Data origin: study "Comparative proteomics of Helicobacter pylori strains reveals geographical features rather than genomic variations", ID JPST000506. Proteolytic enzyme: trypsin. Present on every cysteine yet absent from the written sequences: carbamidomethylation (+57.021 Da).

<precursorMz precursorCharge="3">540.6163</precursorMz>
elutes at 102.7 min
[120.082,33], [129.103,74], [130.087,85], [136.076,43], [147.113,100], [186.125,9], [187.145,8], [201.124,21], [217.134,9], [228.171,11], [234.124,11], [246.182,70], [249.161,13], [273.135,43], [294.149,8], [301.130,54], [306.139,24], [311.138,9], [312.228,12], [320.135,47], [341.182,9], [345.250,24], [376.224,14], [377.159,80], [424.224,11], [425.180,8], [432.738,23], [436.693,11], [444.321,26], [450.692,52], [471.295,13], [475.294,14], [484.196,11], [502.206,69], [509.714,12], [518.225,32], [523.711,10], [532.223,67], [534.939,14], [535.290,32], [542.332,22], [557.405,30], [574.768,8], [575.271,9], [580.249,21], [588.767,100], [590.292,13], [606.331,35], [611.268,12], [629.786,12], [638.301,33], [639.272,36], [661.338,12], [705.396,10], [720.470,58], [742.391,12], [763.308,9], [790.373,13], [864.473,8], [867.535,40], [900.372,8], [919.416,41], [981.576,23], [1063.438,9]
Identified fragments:
m/z 147.113: y1 +K
m/z 246.182: y2 +V
m/z 345.250: y3 +V
m/z 444.321: y4 +V
m/z 557.405: y5 +I
m/z 720.470: y6 +Y
m/z 867.535: y7 +F
m/z 981.576: y8 +N
m/z 301.130: b2 +HY
m/z 502.206: b4 +SN
m/z 639.272: b5 +H
m/z 320.135: b5 2+
m/z 377.159: b6 2+ +N
m/z 900.372: b7 +F
m/z 450.692: b7 2+
m/z 1063.438: b8 +Y
m/z 532.223: b8 2+
m/z 588.767: b9 2+ +I
m/z 638.301: b10 2+ +V
m/z 129.103: y1-H2O
m/z 130.087: y1-NH3
m/z 228.171: y2-H2O
m/z 484.196: b4-H2O
m/z 523.711: b8-NH3 2+
m/z 580.249: b9-NH3 2+
m/z 629.786: b10-NH3 2+
m/z 273.135: a2
m/z 611.268: a5
m/z 534.939: precursor-NH3 3+
m/z 311.138: int. FY
m/z 312.228: int. IVV
m/z 376.224: int. YIV
m/z 424.224: int. FYI
m/z 425.180: int. NFY
m/z 475.294: int. YIVV
m/z 120.082: immonium F
m/z 136.076: immonium Y
Rank 1: HYSNHNFYIVVVK (99%)
Modifications: none
Chemical formula: C77H110N20O19
Calculated mass: 1618.8256 Da
Error: +0.9 ppm
Explained intensity: 76%
Precursor neutral mass: 1618.827 Da